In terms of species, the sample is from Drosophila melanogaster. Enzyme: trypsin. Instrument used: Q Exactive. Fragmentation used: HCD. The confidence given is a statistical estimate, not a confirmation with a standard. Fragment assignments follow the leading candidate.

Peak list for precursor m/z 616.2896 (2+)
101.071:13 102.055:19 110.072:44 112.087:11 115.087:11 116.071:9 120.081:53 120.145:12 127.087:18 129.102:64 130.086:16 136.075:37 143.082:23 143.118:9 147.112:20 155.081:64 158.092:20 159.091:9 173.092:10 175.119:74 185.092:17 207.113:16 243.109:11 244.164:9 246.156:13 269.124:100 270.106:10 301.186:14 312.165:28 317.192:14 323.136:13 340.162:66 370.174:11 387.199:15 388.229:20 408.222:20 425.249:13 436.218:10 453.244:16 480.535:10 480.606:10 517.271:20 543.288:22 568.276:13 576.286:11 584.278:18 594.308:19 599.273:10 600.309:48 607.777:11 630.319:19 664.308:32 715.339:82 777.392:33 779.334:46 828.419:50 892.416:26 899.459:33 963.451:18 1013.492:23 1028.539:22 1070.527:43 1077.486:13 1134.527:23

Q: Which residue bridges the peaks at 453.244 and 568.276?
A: With a residue mass of 115.027, aspartate (D) matches the gap of 115.032.

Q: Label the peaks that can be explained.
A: y1 at 175.119 | y2 at 246.156 | y3 at 317.192 | y4 at 388.229 | y5 at 517.271 | y6 at 664.308 | y7 at 779.334 | y8 at 892.416 | y9 at 963.451 | y10 at 1077.486 | y11 at 1134.527 | b2 at 155.081 | b3 at 269.124 | b4 at 340.162 | b5 at 453.244 | b6 at 568.276 | y1-17 at 158.092 | y6-64 at 600.309 | y7-64 at 715.339 | y8-64 at 828.419 | y9-64 at 899.459 | y11-64 at 1070.527 | b4-17 at 323.136 | b5-17 at 436.218 | a2 at 127.087 | a4 at 312.165 | a5 at 425.249 | precursor-17^2+ at 607.777 | internal GNA at 243.109 | immonium E at 102.055 | immonium R-17 at 112.087

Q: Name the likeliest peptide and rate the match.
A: PGNALDM[Oxidation]EAAAR
P(correct): 99%

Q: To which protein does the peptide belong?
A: Exosome complex exonuclease RRP44 (Dis3-RA, I1WYH0), residues 545 to 556.